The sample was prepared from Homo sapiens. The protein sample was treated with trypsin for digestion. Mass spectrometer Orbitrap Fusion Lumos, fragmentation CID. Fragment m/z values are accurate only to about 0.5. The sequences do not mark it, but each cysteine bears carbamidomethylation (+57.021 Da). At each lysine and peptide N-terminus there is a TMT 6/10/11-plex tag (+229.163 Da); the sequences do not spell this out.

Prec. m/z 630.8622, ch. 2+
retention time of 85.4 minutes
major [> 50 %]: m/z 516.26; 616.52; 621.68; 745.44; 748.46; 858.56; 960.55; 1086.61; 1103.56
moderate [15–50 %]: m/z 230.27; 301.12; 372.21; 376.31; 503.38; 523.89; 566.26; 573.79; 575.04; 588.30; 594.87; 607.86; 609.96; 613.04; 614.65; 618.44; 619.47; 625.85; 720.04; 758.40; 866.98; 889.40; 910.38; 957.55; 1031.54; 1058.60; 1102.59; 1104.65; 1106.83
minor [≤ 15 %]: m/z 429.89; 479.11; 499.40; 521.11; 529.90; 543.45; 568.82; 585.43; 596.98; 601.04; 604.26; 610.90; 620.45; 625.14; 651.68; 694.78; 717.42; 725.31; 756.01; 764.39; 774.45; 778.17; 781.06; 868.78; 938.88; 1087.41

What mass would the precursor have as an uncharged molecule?
Mass (neutral) 1259.710 Da, computed as (m/z − 1.00728) × 2.

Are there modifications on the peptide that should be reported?
Modifications to report: none.

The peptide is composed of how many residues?
Residues: 9.

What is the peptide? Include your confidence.
1) AAMIELVER, 0.99

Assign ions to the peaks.
301.12 b1+, 372.21 b2+, 503.38 b3+, 516.26 y4+, 616.52 b4+, 621.68 precursor-H2O++, 745.44 b5+, 758.40 y6+, 858.56 b6+, 889.40 y7+, 957.55 b7+, 960.55 y8+, 1086.61 b8+

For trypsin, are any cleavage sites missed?
The peptide contains none.

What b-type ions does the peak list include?
b1, b2, b3, b4, b5, b6, b7 and b8.

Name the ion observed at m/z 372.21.
You are looking at b2+ at m/z 372.21, which corresponds to the first 2 residues (AA), charge 1+.